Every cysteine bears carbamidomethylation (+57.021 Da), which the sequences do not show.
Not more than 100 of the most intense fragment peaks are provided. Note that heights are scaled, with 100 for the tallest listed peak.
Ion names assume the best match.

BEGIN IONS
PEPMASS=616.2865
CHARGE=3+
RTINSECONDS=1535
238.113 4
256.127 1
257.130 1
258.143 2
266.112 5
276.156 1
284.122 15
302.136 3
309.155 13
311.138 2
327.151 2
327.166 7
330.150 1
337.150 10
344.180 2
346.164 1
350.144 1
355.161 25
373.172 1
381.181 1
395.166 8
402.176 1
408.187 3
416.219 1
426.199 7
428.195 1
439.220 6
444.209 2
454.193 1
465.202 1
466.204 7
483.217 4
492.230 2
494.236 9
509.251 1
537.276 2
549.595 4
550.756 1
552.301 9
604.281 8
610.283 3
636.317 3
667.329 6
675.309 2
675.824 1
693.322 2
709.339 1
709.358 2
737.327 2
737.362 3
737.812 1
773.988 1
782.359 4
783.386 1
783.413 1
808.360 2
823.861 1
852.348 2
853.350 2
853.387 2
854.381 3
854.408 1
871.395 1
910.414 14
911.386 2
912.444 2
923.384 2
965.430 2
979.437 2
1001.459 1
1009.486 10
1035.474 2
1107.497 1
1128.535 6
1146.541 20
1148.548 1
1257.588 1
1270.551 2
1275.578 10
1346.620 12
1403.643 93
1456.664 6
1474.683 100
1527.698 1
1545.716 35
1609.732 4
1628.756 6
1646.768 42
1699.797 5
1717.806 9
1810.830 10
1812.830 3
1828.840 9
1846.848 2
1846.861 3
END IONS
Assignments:
y_2+ +EK: 276.156
y_3+ +Y: 439.220
y_4+ +L: 552.301
y_5+ +D: 667.329
y_6+ +D: 782.359
y_7+ +A: 853.387
y_8+ +G: 910.414
y_9+ +V: 1009.486
y_10+ +H: 1146.541
y_11+ +E: 1275.578
y_12+ +A: 1346.620
y_13+ +G: 1403.643
y_14+ +A: 1474.683
y_15+ +A: 1545.716
y_16+ +T: 1646.768
y_16+++: 549.595
y_17+ +A: 1717.806
b_3+ +EAT: 302.136
b_4+ +A: 373.172
b_5+ +A: 444.209
y_2-H2O+: 258.143
y_10-H2O+: 1128.535
y_11-H2O+: 1257.588
y_13-H2O++: 693.322
y_14-H2O+: 1456.664
y_15-H2O+: 1527.698
y_16-H2O+: 1628.756
y_17-H2O+: 1699.797
b_3-H2O+: 284.122
b_4-H2O+: 355.161
b_5-H2O+: 426.199
b_6-H2O+: 483.217
precursor-H2O+++: 610.283
precursor+: 1846.848
internal GAEH: 395.166
Assignment: EATAAGAEHVGADDLYEK, 99%
Mods: none
Elemental formula: C78H119N21O31
Error: -0.2 ppm
Share of listed intensity explained: 74%
Bonds covered: 16 of 17
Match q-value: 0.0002
Species: Caulobacter vibrioides
Observed mass: 1845.838 Da
Peptide ends: one end was not made by the enzyme
Residues the ladder does not order: E17-K18

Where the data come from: Source organism: Caulobacter vibrioides NA1000. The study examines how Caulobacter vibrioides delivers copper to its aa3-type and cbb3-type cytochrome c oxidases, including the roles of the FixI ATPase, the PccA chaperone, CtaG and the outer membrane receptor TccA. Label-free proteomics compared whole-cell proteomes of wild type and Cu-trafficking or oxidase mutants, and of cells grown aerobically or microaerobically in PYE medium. Sample details: strain: NA1000; material: whole cells. Protein cleavage by trypsin. The instrument in this experiment was timsTOF Pro.